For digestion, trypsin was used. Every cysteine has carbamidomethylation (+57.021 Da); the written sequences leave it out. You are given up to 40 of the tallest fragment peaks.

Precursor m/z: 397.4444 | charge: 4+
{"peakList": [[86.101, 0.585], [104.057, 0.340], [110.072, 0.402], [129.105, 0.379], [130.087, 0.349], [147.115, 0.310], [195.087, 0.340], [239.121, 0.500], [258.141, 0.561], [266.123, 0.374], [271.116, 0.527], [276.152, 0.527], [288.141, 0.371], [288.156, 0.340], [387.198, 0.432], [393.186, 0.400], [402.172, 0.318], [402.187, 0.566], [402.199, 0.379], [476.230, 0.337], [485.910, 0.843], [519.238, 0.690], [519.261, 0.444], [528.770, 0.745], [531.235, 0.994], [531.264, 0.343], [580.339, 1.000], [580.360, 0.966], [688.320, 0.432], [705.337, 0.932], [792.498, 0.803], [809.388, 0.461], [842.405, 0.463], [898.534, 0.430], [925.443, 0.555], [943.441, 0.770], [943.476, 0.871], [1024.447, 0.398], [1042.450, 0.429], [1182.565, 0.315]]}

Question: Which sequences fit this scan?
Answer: MRNELTHSVNEEK
Probability correct: 99%

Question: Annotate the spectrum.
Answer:
| m/z | ion |
|---|---|
| 110.072 | imm. H |
| 130.087 | y1-NH3 |
| 147.115 | y1 |
| 258.141 | y2-H2O |
| 266.123 | b4++ |
| 276.152 | y2 |
| 393.186 | p-NH3++++ |
| 402.187 | b3 |
| 476.230 | b8-H2O++ |
| 485.910 | y12+++ |
| 519.238 | y4 |
| 528.770 | y9++ |
| 531.235 | b4 |
| 688.320 | y6-NH3 |
| 705.337 | y6 |
| 842.405 | y7 |
| 925.443 | y8-H2O |
| 943.441 | y8 |
| 1182.565 | b10 |

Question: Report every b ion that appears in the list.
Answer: b3, b4 and b10.